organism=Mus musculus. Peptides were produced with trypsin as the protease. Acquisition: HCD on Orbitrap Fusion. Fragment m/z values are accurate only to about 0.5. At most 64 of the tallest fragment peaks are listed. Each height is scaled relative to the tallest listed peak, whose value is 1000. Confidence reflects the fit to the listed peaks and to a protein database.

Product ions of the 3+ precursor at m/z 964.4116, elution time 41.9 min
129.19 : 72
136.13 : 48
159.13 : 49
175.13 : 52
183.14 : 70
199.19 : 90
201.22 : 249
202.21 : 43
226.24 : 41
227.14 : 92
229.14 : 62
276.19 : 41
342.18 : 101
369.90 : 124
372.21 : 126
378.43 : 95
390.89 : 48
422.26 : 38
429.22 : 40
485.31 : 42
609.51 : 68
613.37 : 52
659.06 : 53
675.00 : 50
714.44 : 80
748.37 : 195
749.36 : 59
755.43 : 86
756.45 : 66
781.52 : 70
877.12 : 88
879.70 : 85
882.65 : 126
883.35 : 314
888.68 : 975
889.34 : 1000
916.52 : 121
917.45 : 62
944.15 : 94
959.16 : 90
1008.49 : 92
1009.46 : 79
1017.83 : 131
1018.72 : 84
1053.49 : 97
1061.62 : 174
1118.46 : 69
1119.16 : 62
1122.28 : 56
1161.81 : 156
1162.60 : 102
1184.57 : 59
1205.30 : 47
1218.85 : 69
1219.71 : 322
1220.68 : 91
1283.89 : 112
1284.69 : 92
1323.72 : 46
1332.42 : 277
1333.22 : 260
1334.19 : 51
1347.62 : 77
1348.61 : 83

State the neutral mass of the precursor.
2890.213 Da, obtained as 3 × (m/z − 1.00728).

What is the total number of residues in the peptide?
Number of residues: 24.

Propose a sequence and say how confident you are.
EVPEDSNSFESSHVYMHSDYNVYR
ID confidence: 99%
Lower-ranked matches: none

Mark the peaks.
136.13: immonium Y; 175.13: y1; 201.22: a2; 229.14: b2; 276.19: y4^2; 714.44: y5; 879.70: y14^2; 888.68: y22^3; 916.52: y7; 917.45: y7 M+1; 944.15: y15^2; 1008.49: y16-18^2; 1017.83: y16^2; 1053.49: y8; 1161.81: y19^2; 1184.57: y9; 1283.89: y21^2; 1332.42: y22^2; 1347.62: y10

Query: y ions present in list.
y1, y4, y5, y7, y8, y9, y10, y14, y15, y16, y19, y21 and y22.

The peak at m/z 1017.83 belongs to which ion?
The ion y16^2 accounts for m/z 1017.83: the last 16 residues (FESSHVYMHSDYNVYR), charge 2+.

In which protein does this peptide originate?
Neurabin-1 (Ppp1r9a, H3BJD6), residues 383 to 406.